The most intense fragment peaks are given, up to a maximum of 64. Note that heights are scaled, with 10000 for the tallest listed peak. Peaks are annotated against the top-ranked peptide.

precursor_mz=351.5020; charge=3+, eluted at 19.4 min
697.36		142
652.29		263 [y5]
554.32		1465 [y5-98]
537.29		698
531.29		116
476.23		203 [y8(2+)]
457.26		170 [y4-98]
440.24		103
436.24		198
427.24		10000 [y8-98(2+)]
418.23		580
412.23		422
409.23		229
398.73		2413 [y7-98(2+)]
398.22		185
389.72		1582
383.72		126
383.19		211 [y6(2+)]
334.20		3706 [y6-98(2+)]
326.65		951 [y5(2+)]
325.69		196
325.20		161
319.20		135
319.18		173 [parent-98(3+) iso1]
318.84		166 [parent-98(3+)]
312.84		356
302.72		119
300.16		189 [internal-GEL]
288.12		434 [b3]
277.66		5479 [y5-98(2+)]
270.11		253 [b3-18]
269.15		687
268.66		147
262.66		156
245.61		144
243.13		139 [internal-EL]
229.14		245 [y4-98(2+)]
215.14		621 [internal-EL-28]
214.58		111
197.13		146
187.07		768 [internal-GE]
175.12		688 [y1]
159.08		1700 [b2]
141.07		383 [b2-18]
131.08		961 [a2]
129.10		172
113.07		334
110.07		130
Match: TGELPGS(+79.97)RR
Posterior probability: 99%
Molecular formula: C39H70N15O17P
Monoisotopic mass: 1051.4812 Da
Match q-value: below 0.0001
Protein match: PHD finger protein 24 (PHF24, Q9UPV7)
Organism: Homo sapiens

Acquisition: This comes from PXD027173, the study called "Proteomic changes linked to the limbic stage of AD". The sample was prepared from Homo sapiens. Experimental condition: material: brain tissue, perirhinal cortex; clinical group: Alzheimer's disease (Braak stage III-IV); extract: Fe(III)-IMAC phosphopeptide enrichment. Protein cleavage by trypsin. Setup: Q Exactive HF, HCD.